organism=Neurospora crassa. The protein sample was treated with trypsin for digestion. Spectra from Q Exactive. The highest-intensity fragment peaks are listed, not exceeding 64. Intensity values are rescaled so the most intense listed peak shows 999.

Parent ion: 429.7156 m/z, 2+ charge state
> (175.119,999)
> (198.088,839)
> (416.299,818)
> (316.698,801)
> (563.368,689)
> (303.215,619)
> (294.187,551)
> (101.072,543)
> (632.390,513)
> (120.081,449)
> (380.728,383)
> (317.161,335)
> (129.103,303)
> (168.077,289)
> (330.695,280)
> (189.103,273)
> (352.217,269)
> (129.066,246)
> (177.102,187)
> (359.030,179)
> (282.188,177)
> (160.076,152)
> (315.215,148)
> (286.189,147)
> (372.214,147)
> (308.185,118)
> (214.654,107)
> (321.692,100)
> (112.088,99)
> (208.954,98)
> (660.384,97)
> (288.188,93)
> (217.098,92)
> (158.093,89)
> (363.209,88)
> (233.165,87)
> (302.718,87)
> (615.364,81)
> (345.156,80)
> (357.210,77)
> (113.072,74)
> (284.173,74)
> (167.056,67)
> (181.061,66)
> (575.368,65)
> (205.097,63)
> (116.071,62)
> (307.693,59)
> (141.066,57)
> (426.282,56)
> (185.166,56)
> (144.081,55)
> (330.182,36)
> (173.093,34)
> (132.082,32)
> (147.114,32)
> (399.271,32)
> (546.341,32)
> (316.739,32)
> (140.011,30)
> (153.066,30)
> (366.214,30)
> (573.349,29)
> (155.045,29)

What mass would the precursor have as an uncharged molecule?
It is 857.417 Da, since (m/z − 1.00728) × 2 gives that value.

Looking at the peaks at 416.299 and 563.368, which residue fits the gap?
The distance between the peaks is 147.069, which fits the residue mass of phenylalanine (F), 147.068.

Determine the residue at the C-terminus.
R (arginine).

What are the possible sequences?
GAS(+79.97)FIKR
Posterior probability: 99%

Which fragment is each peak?
a2 = 101.072, imm. R-NH3 = 112.088, imm. F = 120.081, b2 = 129.066, y1-NH3 = 158.093, y1 = 175.119, b3-H3PO4 = 198.088, y4 2+ = 282.188, y2-NH3 = 286.189, y2 = 303.215, y5-H3PO4 2+ = 316.698, b4-H3PO4 = 345.156, y6-H3PO4 2+ = 352.217, precursor-H3PO4 2+ = 380.728, y3-NH3 = 399.271, y3 = 416.299, y4-NH3 = 546.341, y4 = 563.368, y5-H3PO4 = 632.390

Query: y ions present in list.
y1, y2, y3 and y4.

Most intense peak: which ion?
The ion y1 accounts for m/z 175.119: the last residue (R), charge 1+.

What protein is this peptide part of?
Transmembrane protein (NCU03263, Q7SEG5), residues 1260 to 1266.